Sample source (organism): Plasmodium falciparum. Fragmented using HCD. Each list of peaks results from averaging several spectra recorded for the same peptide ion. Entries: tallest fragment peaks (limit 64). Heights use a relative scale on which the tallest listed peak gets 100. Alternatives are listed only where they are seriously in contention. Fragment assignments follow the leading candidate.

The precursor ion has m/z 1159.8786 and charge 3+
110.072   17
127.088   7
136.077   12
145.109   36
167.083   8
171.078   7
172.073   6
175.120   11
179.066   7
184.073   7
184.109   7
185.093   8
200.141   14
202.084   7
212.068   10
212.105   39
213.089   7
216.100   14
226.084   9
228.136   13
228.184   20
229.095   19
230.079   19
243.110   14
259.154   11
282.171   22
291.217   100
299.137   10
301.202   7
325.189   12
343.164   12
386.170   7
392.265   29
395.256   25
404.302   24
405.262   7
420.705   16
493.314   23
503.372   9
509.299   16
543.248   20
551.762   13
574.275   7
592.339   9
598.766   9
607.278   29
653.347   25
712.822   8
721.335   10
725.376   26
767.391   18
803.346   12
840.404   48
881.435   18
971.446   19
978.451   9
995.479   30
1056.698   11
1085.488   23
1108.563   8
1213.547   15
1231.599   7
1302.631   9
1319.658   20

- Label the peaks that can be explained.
  110.072	imm H
145.109	tag ion
167.083	SP-H2O internal
184.109	PN-CO internal
185.093	SP internal
200.141	IN-CO internal
202.084	DN-CO internal
212.105	PN internal
216.100	NT internal
228.136	IN internal
229.095	NN internal
230.079	DN internal
243.110	NQ internal
282.171	b1
291.217	y1
299.137	SPN internal
325.189	PNI internal
343.164	LDN internal
392.265	y2
395.256	b2
420.705	b6²⁺
493.314	y3
509.299	b3
543.248	b8²⁺
592.339	b4-H2O
598.766	b9-NH3²⁺
607.278	b9²⁺
653.347	y4
712.822	b11-NH3²⁺
721.335	b11²⁺
725.376	b5
767.391	y5
840.404	b6
881.435	y6
971.446	b7
978.451	y7-NH3
995.479	y7
1085.488	b8
1108.563	y8
1213.547	b9
1302.631	y10-NH3
1319.658	y10

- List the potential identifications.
  (+144.10)-HINTDDMNQLDNISSQTSPNINNNC(+57.02)TTK(+144.10)
Estimated probability: 99%
Lower-ranked matches: none

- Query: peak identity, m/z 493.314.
  The signal at m/z 493.314 corresponds to y3, namely the last 3 residues (TTK), charge 1+.